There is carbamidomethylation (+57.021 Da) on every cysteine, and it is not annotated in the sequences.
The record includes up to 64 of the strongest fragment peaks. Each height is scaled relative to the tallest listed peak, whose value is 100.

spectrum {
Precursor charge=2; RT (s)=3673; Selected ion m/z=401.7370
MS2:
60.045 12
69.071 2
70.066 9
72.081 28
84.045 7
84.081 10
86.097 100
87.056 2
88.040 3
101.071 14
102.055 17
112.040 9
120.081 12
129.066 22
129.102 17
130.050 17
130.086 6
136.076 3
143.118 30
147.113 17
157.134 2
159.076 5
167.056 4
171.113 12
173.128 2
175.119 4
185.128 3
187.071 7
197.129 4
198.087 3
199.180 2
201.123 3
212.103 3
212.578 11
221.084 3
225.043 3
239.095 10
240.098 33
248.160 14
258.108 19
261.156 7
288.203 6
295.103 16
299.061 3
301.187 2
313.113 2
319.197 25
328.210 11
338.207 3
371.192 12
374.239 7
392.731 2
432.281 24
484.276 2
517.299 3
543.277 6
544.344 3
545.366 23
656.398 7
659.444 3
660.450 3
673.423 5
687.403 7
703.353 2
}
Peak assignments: [(147.11, "y1"), (248.16, "y2"), (319.20, "y3"), (432.28, "y4"), (545.37, "y5"), (673.42, "y6"), (130.05, "b1"), (258.11, "b2"), (371.19, "b3"), (484.28, "b4"), (129.10, "y1-H2O"), (130.09, "y1-NH3"), (301.19, "y3-H2O"), (656.40, "y6-NH3"), (328.21, "y6-H2O++"), (240.10, "b2-H2O"), (102.06, "a1"), (392.73, "prec-H2O++"), (157.13, "int IA-CO"), (185.13, "int IA"), (60.05, "S immonium"), (84.05, "Q-NH3 immonium"), (84.08, "K-NH3 immonium"), (86.10, "L/I immonium"), (101.07, "Q immonium")]
Possible identities:
1. [+42.0106]-SQLIATK (secure)
PTMs: acetylation on the N-terminus | Molecular formula: C35H63N9O12 | Mass error: -0.2 ppm | Share of listed intensity explained: 60% | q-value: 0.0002 | Protein: Glutamine synthetase (CNAG_00457, J9VJ14) | Protein positions: 2-8 | Precursor neutral mass: 801.459 Da | Residues the ladder does not order: none

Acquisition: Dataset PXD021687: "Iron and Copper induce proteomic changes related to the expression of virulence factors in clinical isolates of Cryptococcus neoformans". In terms of species, the sample is from Cryptococcus neoformans VNI. Proteolysis was carried out with trypsin. The instrument was Q Exactive HF.